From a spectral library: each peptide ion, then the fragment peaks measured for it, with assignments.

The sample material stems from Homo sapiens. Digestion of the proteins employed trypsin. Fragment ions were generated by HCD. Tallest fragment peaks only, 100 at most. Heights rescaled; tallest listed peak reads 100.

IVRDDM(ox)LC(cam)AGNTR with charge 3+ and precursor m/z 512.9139
[110.07, 93]
[112.05, 12]
[112.09, 11] immonium R-NH3
[113.07, 7]
[115.09, 12]
[120.08, 22]
[128.07, 8]
[129.07, 13]
[129.10, 72]
[130.09, 41]
[131.12, 12]
[133.04, 34] immonium C(cam)
[136.06, 27]
[136.08, 96]
[141.07, 6]
[147.11, 58]
[152.06, 27]
[155.08, 7]
[158.09, 12] y1-NH3
[169.10, 7]
[171.11, 7]
[173.13, 8]
[175.12, 55] y1
[183.11, 8]
[185.06, 9]
[185.17, 15] a2
[187.14, 21]
[197.13, 10]
[199.07, 8]
[201.12, 15]
[203.07, 7]
[209.10, 7]
[215.14, 15]
[217.08, 7]
[218.15, 17]
[226.12, 8]
[229.12, 10]
[234.15, 7]
[235.12, 20]
[242.15, 10]
[248.16, 10]
[250.65, 9]
[251.15, 11]
[258.15, 10]
[265.12, 31]
[276.17, 10] y2
[283.14, 7]
[300.16, 12] b5++
[327.68, 17]
[335.15, 8]
[338.18, 40]
[339.65, 7] y6++
[341.68, 21]
[373.68, 15] b6++
[377.71, 10]
[384.23, 17]
[389.25, 9]
[416.23, 7]
[421.22, 10] b7-H2O++
[430.21, 9]
[444.25, 10]
[447.23, 62] y4
[464.23, 9]
[480.25, 8]
[484.20, 7]
[485.60, 7]
[485.93, 7]
[488.32, 11]
[491.59, 14] prec-CH4SO+++
[494.72, 48]
[500.28, 25]
[503.78, 19]
[504.27, 9]
[518.27, 100] y5
[538.17, 10]
[550.29, 12]
[589.31, 15]
[599.32, 33] b5
[616.27, 6]
[617.36, 15]
[630.79, 8]
[633.27, 9]
[640.36, 13]
[661.28, 8] y6-NH3
[678.30, 66] y6
[680.83, 8]
[682.35, 11] b6-CH4SO
[704.34, 26]
[718.36, 6] a6
[731.30, 23]
[746.35, 62] b6
[782.35, 9]
[790.44, 10]
[791.39, 11]
[793.39, 7]
[805.40, 12]
[831.44, 18] a7
[859.44, 17] b7
[861.35, 9]
[887.50, 18]
Certainty: 99%

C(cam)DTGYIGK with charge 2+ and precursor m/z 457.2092
[70.07, 42]
[72.08, 48]
[74.06, 14] immonium T
[84.05, 19]
[84.08, 52] immonium K-NH3
[86.10, 100] immonium L/I
[87.06, 5]
[88.04, 11] immonium D
[101.07, 11]
[101.11, 4] immonium K
[102.06, 23]
[110.07, 24]
[112.05, 9]
[112.09, 7]
[116.02, 6]
[120.08, 44]
[129.07, 7]
[129.10, 69] y1-H2O
[130.09, 20] y1-NH3
[133.04, 45] a1
[136.06, 11]
[136.08, 22] immonium Y
[139.05, 5]
[141.07, 5]
[141.10, 5]
[143.12, 4]
[147.08, 11]
[147.11, 30] y1
[152.06, 17]
[156.08, 4]
[157.06, 12]
[157.13, 10]
[158.09, 6]
[159.08, 10]
[169.10, 3]
[173.13, 7]
[175.07, 5]
[175.12, 28]
[181.10, 4]
[183.11, 6]
[185.06, 29]
[185.13, 4]
[185.17, 4]
[186.12, 15] y2-H2O
[187.07, 10]
[187.11, 5] y2-NH3
[197.13, 3]
[201.12, 7]
[203.07, 8]
[204.13, 71] y2
[207.11, 12]
[213.03, 3]
[221.13, 5]
[226.08, 4]
[229.12, 4]
[230.06, 24]
[235.11, 3]
[240.13, 6]
[244.09, 11]
[248.07, 7] a2
[258.15, 4]
[259.04, 4]
[267.17, 4]
[276.07, 18] b2
[284.17, 3]
[285.17, 5]
[304.16, 7]
[306.17, 6]
[311.12, 4]
[312.18, 29]
[317.22, 26] y3
[322.14, 14] internal TGY
[361.70, 4]
[370.70, 5]
[377.11, 6] b3
[399.10, 5]
[417.11, 7]
[424.71, 6]
[427.21, 5]
[433.20, 4]
[434.25, 3]
[434.75, 4]
[437.17, 5] internal DTGY
[447.75, 3]
[448.19, 5]
[448.25, 5]
[480.28, 5] y4
[534.25, 7]
[535.26, 11]
[537.30, 13] y5
[540.29, 12]
[569.21, 3]
[579.19, 3] b5-H2O
[611.33, 3]
[617.29, 7]
[638.35, 17] y6
[653.37, 5]
[682.32, 7]
[740.40, 4]
[753.37, 6] y7
Certainty: 99%

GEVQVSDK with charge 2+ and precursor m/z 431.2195
[60.06, 2]
[70.07, 16]
[72.08, 100] immonium V
[72.09, 3]
[73.05, 2]
[74.06, 4]
[84.05, 17] immonium E-H2O
[84.08, 47] immonium K-NH3
[86.06, 4]
[86.10, 14]
[87.06, 4]
[87.08, 3]
[88.04, 7] immonium D
[91.06, 2]
[96.05, 5]
[98.98, 4]
[101.07, 13] immonium Q
[102.06, 26] immonium E
[107.80, 2]
[110.07, 8]
[112.05, 2]
[112.09, 7]
[113.07, 3]
[114.06, 5]
[117.10, 9]
[120.08, 5]
[124.04, 15]
[127.09, 2]
[129.07, 2]
[129.10, 37] y1-H2O
[130.05, 4]
[130.09, 19] y1-NH3
[136.06, 2]
[136.08, 3]
[141.07, 56]
[141.10, 4]
[147.11, 36] y1
[152.06, 3]
[156.14, 2]
[157.11, 2]
[157.94, 2]
[159.08, 88] a2
[159.11, 2]
[163.48, 2]
[169.06, 2] b2-H2O
[170.04, 3]
[173.13, 2]
[175.12, 7]
[183.11, 11]
[185.05, 3] internal SD-H2O
[187.07, 94] b2
[187.09, 2]
[187.10, 2]
[189.70, 2]
[195.08, 2]
[200.14, 5] internal VQ-CO
[201.12, 3]
[203.07, 3] internal SD
[208.95, 2]
[210.13, 2]
[211.11, 12]
[213.09, 2]
[214.76, 3]
[226.12, 5]
[228.13, 38] internal VQ
[240.13, 7]
[244.13, 3] y2-H2O
[258.14, 3] a3
[261.15, 3]
[262.14, 18] y2
[268.13, 2] b3-H2O
[279.65, 4] y5-H2O++
[284.12, 2]
[286.14, 10] b3
[300.12, 2]
[301.92, 3]
[304.16, 2]
[317.19, 2]
[327.20, 3] internal VQV
[331.16, 3] y3-H2O
[338.19, 7] y6++
[339.17, 6]
[342.19, 3]
[349.13, 3]
[349.17, 54] y3
[358.22, 3]
[359.22, 16]
[361.03, 7]
[374.12, 2]
[404.70, 3]
[412.18, 2]
[414.18, 9]
[422.22, 2]
[448.24, 50] y4
[540.28, 2]
[558.29, 12] y5-H2O
[559.27, 28] y5-NH3
[576.30, 26] y5
[618.28, 3]
[675.37, 33] y6
Certainty: 99%

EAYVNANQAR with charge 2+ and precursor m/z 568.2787
[84.05, 5] immonium E-H2O
[84.08, 12]
[85.82, 2]
[86.10, 7]
[88.04, 3]
[101.07, 2] immonium Q
[102.06, 9] a1
[110.07, 17]
[112.05, 3]
[112.09, 5] immonium R-NH3
[127.09, 2]
[129.10, 14]
[130.09, 2]
[136.08, 100] immonium Y
[136.09, 2]
[147.11, 5]
[152.06, 4]
[155.08, 9]
[158.09, 3] y1-NH3
[169.10, 2]
[171.15, 10]
[173.09, 22] a2
[175.12, 25] y1
[181.11, 3]
[183.08, 10] b2-H2O
[183.11, 5]
[186.09, 2] internal NA
[199.14, 9]
[200.14, 2]
[201.09, 31] b2
[201.12, 16]
[204.13, 2]
[207.11, 3] internal AY-CO
[209.10, 5]
[211.11, 4]
[214.12, 4] internal VN
[217.14, 2]
[226.16, 2]
[229.12, 9]
[232.14, 7]
[235.11, 2] internal AY
[235.14, 24] internal YV-CO
[246.16, 5] y2
[259.09, 2]
[263.14, 6] internal YV
[272.17, 2]
[290.15, 3]
[301.90, 2]
[304.16, 4]
[310.18, 2]
[318.15, 9]
[319.13, 2]
[328.12, 3]
[346.14, 12] b3-H2O
[347.17, 2]
[357.19, 2] y3-NH3
[364.15, 13] b3
[374.22, 5] y3
[377.18, 3] internal YVN
[399.15, 2]
[417.21, 5]
[445.21, 3] b4-H2O
[445.75, 7]
[446.25, 3]
[471.23, 2] y4-NH3
[488.26, 18] y4
[504.21, 2]
[519.22, 3]
[547.24, 3]
[548.25, 4]
[550.76, 2]
[558.79, 2]
[559.30, 32] y5
[630.29, 2] b6-H2O
[639.28, 2]
[656.31, 13] y6-NH3
[673.34, 94] y6
[676.29, 3]
[677.29, 4]
[684.31, 6]
[736.27, 2]
[746.83, 4]
[755.38, 5] y7-NH3
[756.40, 2]
[770.42, 2]
[772.41, 39] y7
[782.35, 4]
[783.37, 5]
[789.32, 2]
[805.33, 2]
[806.34, 3]
[807.34, 5]
[837.32, 4]
[905.41, 2]
[906.41, 7]
[907.40, 2]
[909.42, 3]
[935.47, 14] y8
[936.40, 5]
[937.39, 3]
Certainty: 99%